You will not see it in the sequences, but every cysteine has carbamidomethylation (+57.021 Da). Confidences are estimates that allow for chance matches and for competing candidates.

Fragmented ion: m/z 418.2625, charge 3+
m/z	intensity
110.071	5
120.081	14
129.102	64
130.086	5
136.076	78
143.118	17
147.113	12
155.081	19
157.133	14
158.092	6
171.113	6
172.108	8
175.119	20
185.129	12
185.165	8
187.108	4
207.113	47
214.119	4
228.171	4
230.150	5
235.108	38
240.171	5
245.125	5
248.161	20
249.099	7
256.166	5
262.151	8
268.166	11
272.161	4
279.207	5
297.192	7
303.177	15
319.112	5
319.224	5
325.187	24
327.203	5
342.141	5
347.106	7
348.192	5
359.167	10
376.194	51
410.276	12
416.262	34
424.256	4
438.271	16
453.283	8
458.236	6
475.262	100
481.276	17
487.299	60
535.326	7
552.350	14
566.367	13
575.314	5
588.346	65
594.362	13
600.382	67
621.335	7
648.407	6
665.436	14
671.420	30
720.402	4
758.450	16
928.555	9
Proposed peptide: VKPGIGIIVNSR
Est. probability: 98%
Chemical formula: C56H101N17O15 | Mass error: -0.5 ppm | Bond coverage: 9 of 11 | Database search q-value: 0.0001 | Protein: GntR family transcriptional regulator (GQ588_12165, A0A857DKL2) | Protein positions: 60-71 | Taxon: Dehalobacter restrictus | Order not shown by the fragments: V1-K2, G4-I5
Fragment assignments: 158.092 -> y1-17; 175.119 -> y1; 228.171 -> b2; 245.125 -> y2-17; 262.151 -> y2; 268.166 -> b6-17^2+; 325.187 -> internal PGIG; 327.203 -> internal IVN; 359.167 -> y3-17; 376.194 -> y3; 438.271 -> internal PGIGI; 458.236 -> y4-17; 475.262 -> y4; 535.326 -> b6-17; 552.350 -> b6; 588.346 -> y5; 648.407 -> b7-17; 665.436 -> b7; 758.450 -> y7; 928.555 -> y9

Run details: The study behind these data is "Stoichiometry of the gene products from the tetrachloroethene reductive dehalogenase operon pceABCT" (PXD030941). organism=Dehalobacter restrictus. The protein sample was treated with trypsin for digestion. The measurements used Orbitrap Exploris 480 as the mass spectrometer and HCD for fragmentation.